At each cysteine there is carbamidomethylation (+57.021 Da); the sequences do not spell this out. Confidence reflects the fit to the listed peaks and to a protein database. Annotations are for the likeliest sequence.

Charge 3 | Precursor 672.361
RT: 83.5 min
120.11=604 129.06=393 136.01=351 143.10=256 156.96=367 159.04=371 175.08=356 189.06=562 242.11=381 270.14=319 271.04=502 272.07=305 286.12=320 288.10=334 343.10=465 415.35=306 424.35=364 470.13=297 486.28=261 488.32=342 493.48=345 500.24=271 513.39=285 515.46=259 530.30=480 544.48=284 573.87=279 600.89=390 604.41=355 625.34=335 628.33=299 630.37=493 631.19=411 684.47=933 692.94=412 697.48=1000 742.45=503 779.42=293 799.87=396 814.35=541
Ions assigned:
175.08	y1
513.39	y4
697.48	y6
544.48	y10^2
600.89	y11^2
692.94	y13^2
742.45	y14^2
799.87	y15^2
189.06	b2
288.10	b3
515.46	b10^2
Possible sequences:
1. MGVEDVALLTAAM(ox)PSLKPR (confidence 99%)
Modifications: oxidation on M13
Formula: C87H151N23O27S2
Monoisotopic mass: 2014.0591 Da
Intensity explained: 30%
Backbone bonds with an ion: 11 of 18
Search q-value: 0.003
Neutral mass: 2014.061 Da

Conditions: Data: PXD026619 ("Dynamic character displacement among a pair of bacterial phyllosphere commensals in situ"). The study covers Rhizobium sp. Leaf68 and Sphingomonas sp. Leaf257. The sample was digested using trypsin. Tandem mass spectra were obtained on Orbitrap Fusion by means of HCD fragmentation. Fragment masses are of low resolution, good to about 0.5 m/z.